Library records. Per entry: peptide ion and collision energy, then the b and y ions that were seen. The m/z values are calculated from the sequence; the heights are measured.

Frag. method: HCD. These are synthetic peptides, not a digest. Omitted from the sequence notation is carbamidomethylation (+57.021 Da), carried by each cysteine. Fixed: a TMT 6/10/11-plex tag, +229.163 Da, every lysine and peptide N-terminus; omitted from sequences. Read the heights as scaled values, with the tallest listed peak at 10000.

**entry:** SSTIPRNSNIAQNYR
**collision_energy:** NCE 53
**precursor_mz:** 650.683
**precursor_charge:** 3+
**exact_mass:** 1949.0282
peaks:
175.119;7002 "y1"
317.202;3701 "b1"
338.182;1600 "y2"
404.234;6602 "b2"
436.264;600 "b6^2"
452.225;900 "y3"
493.285;200 "b7^2"
505.282;10000 "b3"
536.801;400 "b8^2"
593.823;2700 "b9^2"
618.366;3701 "b4"
650.365;200 "b10^2"
651.321;1200 "y5"
764.405;400 "y6"
878.448;200 "y7"
888.466;100 "b14^2"
965.480;300 "y8"
1079.523;100 "y9"
1186.638;200 "b9"
END

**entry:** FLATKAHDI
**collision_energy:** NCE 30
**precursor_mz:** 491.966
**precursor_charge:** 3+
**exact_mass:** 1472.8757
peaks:
132.102;100 "y1"
247.129;800 "y2"
377.239;300 "b1"
384.188;900 "y3"
455.225;200 "y4"
490.323;300 "b2"
510.336;4199 "b5^2"
545.855;10000 "b6^2"
561.360;300 "b3"
614.384;1500 "b7^2"
662.407;100 "b4"
671.898;400 "b8^2"
END

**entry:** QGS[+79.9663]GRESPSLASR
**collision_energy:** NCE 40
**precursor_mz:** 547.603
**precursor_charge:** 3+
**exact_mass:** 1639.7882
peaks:
175.119;10000 "y1"
262.151;1300 "y2"
315.682;3101 "y6^2"
333.188;2300 "y3"
358.229;2500 "b1"
415.250;700 "b2"
446.272;2100 "y4"
530.281;1801 "y10^2"
533.304;3701 "y5"
630.357;7598 "y6"
717.389;3899 "y7"
846.432;2200 "y8"
END

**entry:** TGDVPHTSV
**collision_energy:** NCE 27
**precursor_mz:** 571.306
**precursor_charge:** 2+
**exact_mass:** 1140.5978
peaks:
205.118;200 "y2"
306.166;700 "y3"
418.727;7700 "b6^2"
443.225;600 "y4"
469.251;10000 "b7^2"
503.266;3601 "b3"
512.767;3601 "b8^2"
540.278;2700 "y5"
602.335;5200 "b4"
639.346;1300 "y6"
699.387;700 "b5"
836.446;1300 "b6"
END

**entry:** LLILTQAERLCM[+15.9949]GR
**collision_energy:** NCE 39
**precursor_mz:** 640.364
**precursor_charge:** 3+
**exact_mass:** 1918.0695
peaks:
175.119;3750 "y1"
232.140;1250 "y2"
343.254;6250 "b1"
404.699;1250 "y6^2"
456.338;6250 "b2"
569.422;10000 "b3"
634.400;2500 "b9^2"
682.506;5000 "b4"
770.958;1250 "b11^2"
783.554;1250 "b5"
END

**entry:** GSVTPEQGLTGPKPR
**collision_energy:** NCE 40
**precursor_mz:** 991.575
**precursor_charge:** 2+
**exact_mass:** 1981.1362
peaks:
175.119;1300 "y1"
272.172;2100 "y2"
287.192;2800 "b1"
374.224;10000 "b2"
473.292;8599 "b3"
574.340;6299 "b4"
591.861;500 "y9^2"
726.482;2100 "y4"
783.504;2900 "y5"
800.435;1200 "b6"
884.552;1300 "y6"
928.494;1300 "b7"
985.515;1000 "b8"
997.636;700 "y7"
1054.657;2000 "y8"
1098.599;600 "b9"
1182.716;2000 "y9"
1311.758;700 "y10"
1408.811;5601 "y11"
1509.859;700 "y12"
END

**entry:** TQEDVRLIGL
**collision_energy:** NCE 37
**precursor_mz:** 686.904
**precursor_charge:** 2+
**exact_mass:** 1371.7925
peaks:
132.102;161 "y1"
189.123;645 "y2"
302.207;323 "y3"
331.218;1451 "b1"
459.276;806 "b2"
479.761;2419 "b6^2"
536.303;645 "b7^2"
571.393;323 "y5"
588.319;968 "b3"
592.845;806 "b8^2"
621.356;645 "b9^2"
670.461;10000 "y6"
703.346;9355 "b4"
785.488;484 "y7"
802.414;484 "b5"
914.531;323 "y8"
1042.589;484 "y9"
END

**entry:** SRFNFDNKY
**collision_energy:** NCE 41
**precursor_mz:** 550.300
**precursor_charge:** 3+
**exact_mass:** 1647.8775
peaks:
182.081;2100 "y1"
237.155;1899 "b2^2"
317.202;1100 "b1"
367.711;1000 "b4^2"
441.245;300 "b5^2"
473.303;1400 "b2"
498.759;10000 "b6^2"
539.339;3501 "y2"
555.780;2100 "b7^2"
620.372;1000 "b3"
653.382;7100 "y3"
734.415;900 "b4"
768.409;3899 "y4"
881.483;400 "b5"
915.477;1100 "y5"
996.510;3000 "b6"
1029.520;400 "y6"
1110.553;2300 "b7"
1176.589;500 "y7"
END